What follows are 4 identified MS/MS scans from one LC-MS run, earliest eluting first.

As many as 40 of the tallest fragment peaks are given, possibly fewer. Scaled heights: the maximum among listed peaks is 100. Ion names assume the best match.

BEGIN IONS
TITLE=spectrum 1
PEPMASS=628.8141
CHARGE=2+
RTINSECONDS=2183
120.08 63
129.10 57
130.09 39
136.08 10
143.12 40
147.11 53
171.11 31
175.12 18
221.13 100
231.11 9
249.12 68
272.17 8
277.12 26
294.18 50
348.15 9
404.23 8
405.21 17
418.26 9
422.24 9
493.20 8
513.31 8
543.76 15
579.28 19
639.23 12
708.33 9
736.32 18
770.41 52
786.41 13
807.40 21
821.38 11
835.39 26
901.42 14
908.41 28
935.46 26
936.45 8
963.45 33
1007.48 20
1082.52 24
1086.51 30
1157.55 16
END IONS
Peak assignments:
mz,ion
147.11,y(1)
294.18,y(2)
422.24,y(3)
1086.51,y(10)
543.76,y(10)^2
1157.55,y(11)
579.28,y(11)^2
171.11,b(2)
493.20,b(5)
736.32,b(8)
835.39,b(9)
963.45,b(10)
129.10,y(1)-H2O
130.09,y(1)-NH3
404.23,y(3)-H2O
405.21,y(3)-NH3
143.12,a(2)
708.33,a(8)
807.40,a(9)
935.46,a(10)
120.08,F immonium
Leading candidate: VAGQDGSVVQFK with a sodium ion in place of a proton (+21.982 Da) (unlocalised) - 90%

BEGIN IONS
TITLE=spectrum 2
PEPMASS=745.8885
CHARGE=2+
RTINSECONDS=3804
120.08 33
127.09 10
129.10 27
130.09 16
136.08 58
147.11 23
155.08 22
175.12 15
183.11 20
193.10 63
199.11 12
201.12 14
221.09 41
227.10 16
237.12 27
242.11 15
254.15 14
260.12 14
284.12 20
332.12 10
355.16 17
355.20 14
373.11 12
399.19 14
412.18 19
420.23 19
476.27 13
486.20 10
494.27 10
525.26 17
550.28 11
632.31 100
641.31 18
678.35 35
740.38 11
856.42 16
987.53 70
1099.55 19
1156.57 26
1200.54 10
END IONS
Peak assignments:
mz,ion
147.11,y(1)
476.27,y(4)
987.53,y(9)
494.27,y(9)^2
201.12,b(2)
129.10,y(1)-H2O
130.09,y(1)-NH3
183.11,b(2)-H2O
254.15,b(3)-H2O
242.11,int(SAT-H2O)
260.12,int(SAT)
399.19,int(PSDV)
641.31,int(PSDVLE)
Leading candidate: LSATMPSDVLEVTK - 90%
Theoretical neutral mass: 1489.7698 Da
Share of listed intensity explained: 29%
Bond coverage: 4 of 13
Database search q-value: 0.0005
Cleavage: one end was not made by the enzyme
Order not fixed by the main ion series: L1-S2, A3-M5, P6-L10, E11-T13

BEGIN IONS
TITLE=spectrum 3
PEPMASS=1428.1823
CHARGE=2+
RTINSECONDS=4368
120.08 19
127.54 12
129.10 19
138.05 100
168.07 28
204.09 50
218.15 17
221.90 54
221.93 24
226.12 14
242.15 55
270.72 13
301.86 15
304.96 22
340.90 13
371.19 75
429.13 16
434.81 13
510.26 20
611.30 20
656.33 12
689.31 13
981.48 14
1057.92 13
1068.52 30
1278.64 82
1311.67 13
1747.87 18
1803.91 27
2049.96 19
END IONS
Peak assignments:
mz,ion
218.15,y(2)
510.26,y(4)
611.30,y(5)
981.48,y(8)
1068.52,y(9)
1278.64,y(11)
1803.91,y(16)
2049.96,y(18)
242.15,b(2)
371.19,b(3)
129.10,y(1)-H2O
689.31,b(6)-NH3
120.08,F immonium
Leading candidate: LQEMGFVDMGPENKPLSLQETYEAK via the M+1 peak - 90%
Theoretical neutral mass: 2853.3565 Da
Share of listed intensity explained: 49%
Bond coverage: 10 of 24
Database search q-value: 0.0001
Order not fixed by the main ion series: L1-Q2, M4-V7, D8-M9, G10-K14, P15-L16, L18-E20, Y22-E23, A24-K25

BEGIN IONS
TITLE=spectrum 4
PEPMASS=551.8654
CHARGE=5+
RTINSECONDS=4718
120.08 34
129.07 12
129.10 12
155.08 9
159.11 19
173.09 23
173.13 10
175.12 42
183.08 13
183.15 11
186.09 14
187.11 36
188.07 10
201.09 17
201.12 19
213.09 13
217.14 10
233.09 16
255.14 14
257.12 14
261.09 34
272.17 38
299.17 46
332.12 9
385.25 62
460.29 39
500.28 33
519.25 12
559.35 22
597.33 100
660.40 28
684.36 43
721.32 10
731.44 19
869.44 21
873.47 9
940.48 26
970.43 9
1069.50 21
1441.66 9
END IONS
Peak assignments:
mz,ion
175.12,y(1)
272.17,y(2)
385.25,y(3)
500.28,y(4)
597.33,y(5)
299.17,y(5)^2
684.36,y(6)
869.44,y(8)
940.48,y(9)
187.11,b(2)
1069.50,b(10)
1441.66,b(14)
255.14,y(2)-NH3
159.11,a(2)
129.07,int(AG)
155.08,int(AT-H2O)
173.09,int(AT)
173.13,int(TV-CO)
183.08,int(AE-H2O)
186.09,int(GQ)
201.09,int(AE)
201.12,int(TV)
213.09,int(PD)
233.09,int(ME-CO)
257.12,int(AGQ)
261.09,int(ME)
332.12,int(MEA)
Leading candidate: VSDDTVMHLATAEALMEAGQSPDLPR via the M+1 peak - 90%
Theoretical neutral mass: 2753.3000 Da
Share of listed intensity explained: 76%
Bond coverage: 11 of 25
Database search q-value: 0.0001
Order not fixed by the main ion series: V1-S2, D3-A10, T11-A14, L15-E17, G19-Q20

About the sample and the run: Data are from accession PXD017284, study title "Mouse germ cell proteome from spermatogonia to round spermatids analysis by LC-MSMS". The sample derives from Mus musculus. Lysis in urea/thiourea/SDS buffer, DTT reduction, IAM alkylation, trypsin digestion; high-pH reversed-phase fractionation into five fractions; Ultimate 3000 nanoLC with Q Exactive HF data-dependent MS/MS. The sample: material: male germ cells; fraction: fraction 2. Digestion: trypsin. Fragmentation was carried out by HCD, with Q Exactive HF as the instrument.